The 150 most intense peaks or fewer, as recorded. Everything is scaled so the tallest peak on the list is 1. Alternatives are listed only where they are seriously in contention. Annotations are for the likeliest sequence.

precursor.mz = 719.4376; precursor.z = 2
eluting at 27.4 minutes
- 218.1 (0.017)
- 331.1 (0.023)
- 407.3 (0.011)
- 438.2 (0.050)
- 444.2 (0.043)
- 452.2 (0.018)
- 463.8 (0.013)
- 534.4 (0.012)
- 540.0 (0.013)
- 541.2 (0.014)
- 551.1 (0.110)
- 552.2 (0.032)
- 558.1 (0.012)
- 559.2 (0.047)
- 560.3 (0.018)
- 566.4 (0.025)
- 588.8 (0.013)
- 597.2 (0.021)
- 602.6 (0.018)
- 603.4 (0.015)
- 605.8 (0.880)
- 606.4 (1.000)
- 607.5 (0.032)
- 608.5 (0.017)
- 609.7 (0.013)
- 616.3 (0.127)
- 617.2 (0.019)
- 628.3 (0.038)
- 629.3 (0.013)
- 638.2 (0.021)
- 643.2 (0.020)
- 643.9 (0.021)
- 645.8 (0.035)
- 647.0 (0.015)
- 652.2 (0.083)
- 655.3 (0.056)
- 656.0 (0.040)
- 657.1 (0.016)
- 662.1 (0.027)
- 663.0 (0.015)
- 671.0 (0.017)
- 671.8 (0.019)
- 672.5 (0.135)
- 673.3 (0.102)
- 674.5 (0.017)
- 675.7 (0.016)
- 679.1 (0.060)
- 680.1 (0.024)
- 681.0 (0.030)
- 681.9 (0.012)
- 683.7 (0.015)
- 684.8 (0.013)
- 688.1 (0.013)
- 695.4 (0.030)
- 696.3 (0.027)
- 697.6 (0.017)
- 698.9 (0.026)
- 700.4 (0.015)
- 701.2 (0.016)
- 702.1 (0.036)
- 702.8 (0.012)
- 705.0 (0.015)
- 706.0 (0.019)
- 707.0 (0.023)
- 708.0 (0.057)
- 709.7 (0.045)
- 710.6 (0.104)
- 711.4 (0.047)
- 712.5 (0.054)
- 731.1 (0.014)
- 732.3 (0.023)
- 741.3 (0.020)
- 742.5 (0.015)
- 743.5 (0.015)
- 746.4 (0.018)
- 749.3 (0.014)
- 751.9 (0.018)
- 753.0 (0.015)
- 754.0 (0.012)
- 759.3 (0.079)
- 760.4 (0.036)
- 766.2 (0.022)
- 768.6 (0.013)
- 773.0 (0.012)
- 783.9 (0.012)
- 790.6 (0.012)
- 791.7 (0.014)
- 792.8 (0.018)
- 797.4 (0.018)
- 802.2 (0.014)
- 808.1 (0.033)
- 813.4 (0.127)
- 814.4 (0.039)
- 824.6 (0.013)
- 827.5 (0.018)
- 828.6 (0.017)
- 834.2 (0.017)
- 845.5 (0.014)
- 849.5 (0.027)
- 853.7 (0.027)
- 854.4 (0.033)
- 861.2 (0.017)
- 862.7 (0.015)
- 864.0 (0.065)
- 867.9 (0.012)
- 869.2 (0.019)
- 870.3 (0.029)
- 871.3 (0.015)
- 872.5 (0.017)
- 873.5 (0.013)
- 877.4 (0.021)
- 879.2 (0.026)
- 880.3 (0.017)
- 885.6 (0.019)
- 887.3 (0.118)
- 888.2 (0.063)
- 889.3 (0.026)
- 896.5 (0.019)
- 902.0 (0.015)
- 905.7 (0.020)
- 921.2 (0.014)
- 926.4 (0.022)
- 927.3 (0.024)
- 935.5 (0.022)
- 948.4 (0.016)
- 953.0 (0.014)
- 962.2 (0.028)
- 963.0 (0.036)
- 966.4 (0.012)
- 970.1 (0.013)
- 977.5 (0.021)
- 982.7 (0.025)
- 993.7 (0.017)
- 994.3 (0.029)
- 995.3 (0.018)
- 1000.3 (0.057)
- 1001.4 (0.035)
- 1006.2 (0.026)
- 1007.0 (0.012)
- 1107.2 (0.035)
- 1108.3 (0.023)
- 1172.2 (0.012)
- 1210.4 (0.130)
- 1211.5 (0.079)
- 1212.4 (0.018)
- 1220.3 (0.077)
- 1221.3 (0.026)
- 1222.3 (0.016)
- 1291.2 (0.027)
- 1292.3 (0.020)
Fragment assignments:
605.8 y11^2
672.5 y6
1210.4 y11
887.3 y8
551.1 b6
1211.5 y11+i
759.3 y7
888.2 y8+i
679.1 b7
1000.3 y9
438.2 b5
559.2 y5
760.4 y7+i
1001.4 y9+i
552.2 b6+i
994.3 b10
870.3 y8-NH3
879.2 b9
680.1 b7+i
331.1 y3
766.2 b8
560.3 y5+i
995.3 b10+i
880.3 b9+i
871.3 y8-NH3+i
Top hit: AGVPLLQSIDIIAK
Confidence: 99%
Chemical formula: C66H116N16O19 | Mass error: +0.3 ppm | Explained intensity: 34% | Backbone bonds with an ion: 8 of 13 | Order not shown by the fragments: A1-V3, P4-L5, I12-K14

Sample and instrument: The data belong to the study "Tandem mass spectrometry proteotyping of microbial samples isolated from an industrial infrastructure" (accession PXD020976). Enzymatic digestion was performed using trypsin. MS/MS acquired on LTQ Orbitrap. MS2 resolution: low (0.5 m/z tolerance).